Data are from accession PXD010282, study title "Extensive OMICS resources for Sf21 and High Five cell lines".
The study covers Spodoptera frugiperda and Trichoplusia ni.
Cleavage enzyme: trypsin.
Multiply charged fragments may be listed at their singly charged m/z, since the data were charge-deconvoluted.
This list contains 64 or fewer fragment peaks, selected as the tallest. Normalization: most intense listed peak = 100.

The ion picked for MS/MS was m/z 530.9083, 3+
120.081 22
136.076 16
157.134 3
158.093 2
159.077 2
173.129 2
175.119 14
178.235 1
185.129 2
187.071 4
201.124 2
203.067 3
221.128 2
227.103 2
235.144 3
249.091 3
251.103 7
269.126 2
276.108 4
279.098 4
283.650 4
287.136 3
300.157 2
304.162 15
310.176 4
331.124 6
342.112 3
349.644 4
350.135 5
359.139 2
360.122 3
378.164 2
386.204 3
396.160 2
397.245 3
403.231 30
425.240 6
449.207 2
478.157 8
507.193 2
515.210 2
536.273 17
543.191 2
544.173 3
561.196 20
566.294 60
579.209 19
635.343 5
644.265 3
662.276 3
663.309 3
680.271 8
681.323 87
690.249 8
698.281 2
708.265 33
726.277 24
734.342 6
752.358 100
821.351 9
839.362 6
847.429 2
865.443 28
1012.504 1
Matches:
* SDQM[+15.9949]TFLADYVER [99%]
Elemental formula: C68H103N17O25S | Monoisotopic mass: 1589.7032 Da | Error: -0.1 ppm | Matched intensity: 86% | Bond coverage: 11 of 12 | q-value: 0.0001 | Protein's organism: Trichoplusia ni
Ions assigned: y6 = 752.358; y5 = 681.323; y4 = 566.294; b6-H2O = 708.265; y3 = 403.231; y7 = 865.443; b6 = 726.277; immonium F = 120.081; b5-H2O = 561.196; b5 = 579.209; immonium Y = 136.076; y2 = 304.162; y1 = 175.119; b7-H2O = 821.351; b4 = 478.157; int. DY-CO = 251.103; y6-H2O = 734.342; b7 = 839.362; b3 = 331.124; int. ADY = 350.135; int. AD = 187.071; int. DY = 279.098; y4++ = 283.650; y5-H2O = 663.309; int. M[+15.9949]T = 249.091; b6-CH4SO = 662.276; y3-NH3 = 386.204; b2 = 203.067; y2-NH3 = 287.136; int. LA-CO = 157.134; a6 = 698.281; int. M[+15.9949]TF = 396.160; b5-CH4SO = 515.210; int. AD-CO = 159.077; int. LAD = 300.157; int. LA = 185.129; int. DYV = 378.164; y7-H2O = 847.429; y1-NH3 = 158.093; int. ADYV = 449.207; y8 = 1012.504